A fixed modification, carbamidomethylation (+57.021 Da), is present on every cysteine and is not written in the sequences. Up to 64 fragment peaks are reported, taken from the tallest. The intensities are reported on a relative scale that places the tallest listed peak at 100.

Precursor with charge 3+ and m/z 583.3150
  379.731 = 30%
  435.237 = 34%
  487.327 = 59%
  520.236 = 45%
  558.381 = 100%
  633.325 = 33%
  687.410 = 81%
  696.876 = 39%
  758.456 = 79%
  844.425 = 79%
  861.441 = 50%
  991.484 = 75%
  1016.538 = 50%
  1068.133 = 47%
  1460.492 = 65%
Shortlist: {"[+42.0106]-ADKYIVEEAEALAKR": 0.95}
Modified residues: acetylation on the N-terminus | Matched intensity: 74% | Cleavages seen: 8 of 14
Identified fragments: 379.731: y7++ | 435.237: y8-H2O++ | 487.327: y4+ | 520.236: b4+ | 558.381: y5+ | 633.325: b5+ | 687.410: y6+ | 758.456: y7+ | 844.425: b7-NH3+ | 861.441: b7+ | 1016.538: y9+

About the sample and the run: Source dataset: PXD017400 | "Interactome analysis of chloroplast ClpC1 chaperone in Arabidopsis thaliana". The biological material was derived from Arabidopsis thaliana. Conditions of this sample: material: rosette leaf, StrepTactin affinity eluate. Protease: trypsin. Tandem mass spectra were obtained on Q Exactive.